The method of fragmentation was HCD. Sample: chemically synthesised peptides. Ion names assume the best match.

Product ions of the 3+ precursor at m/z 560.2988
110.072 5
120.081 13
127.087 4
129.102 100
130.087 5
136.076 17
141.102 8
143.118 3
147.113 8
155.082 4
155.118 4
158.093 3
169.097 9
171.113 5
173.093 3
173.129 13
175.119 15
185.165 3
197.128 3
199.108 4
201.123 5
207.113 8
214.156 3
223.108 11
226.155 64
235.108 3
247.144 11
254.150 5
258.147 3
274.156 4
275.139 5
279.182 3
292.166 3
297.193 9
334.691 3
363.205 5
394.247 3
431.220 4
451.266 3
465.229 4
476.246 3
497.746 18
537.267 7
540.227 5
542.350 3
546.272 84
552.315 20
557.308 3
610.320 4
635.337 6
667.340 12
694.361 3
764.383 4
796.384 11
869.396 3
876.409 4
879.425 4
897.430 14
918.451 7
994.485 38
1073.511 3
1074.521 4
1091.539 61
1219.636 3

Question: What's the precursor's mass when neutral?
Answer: Subtract 1.00728 from the m/z and multiply the result by 3: 1677.875 Da.

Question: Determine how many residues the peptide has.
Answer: 14 residues.

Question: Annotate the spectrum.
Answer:
175.12  y1+
451.27  y3+
552.32  y4+
667.34  y5+
796.38  y6+
897.43  y7+
994.49  y8+
497.75  y8++
1091.54  y9+
546.27  y9++
1219.64  y10+
610.32  y10++
694.36  y12++
292.17  b2+
363.21  b3+
158.09  y1-NH3+
879.43  y7-H2O+
1074.52  y9-NH3+
537.27  y9-H2O++
274.16  b2-H2O+
275.14  b2-NH3+
334.69  b6-NH3++
141.10  AP-CO internal
169.10  AP internal
171.11  PT-CO internal
199.11  PT internal
207.11  YA-CO internal
226.16  PK internal
235.11  YA internal
297.19  APK internal
394.25  APKP internal
540.23  PPTED internal
136.08  Imm-Y

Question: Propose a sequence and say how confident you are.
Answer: KYAPKPPTEDTYLR
ID confidence: confident
Not ruled out: n/a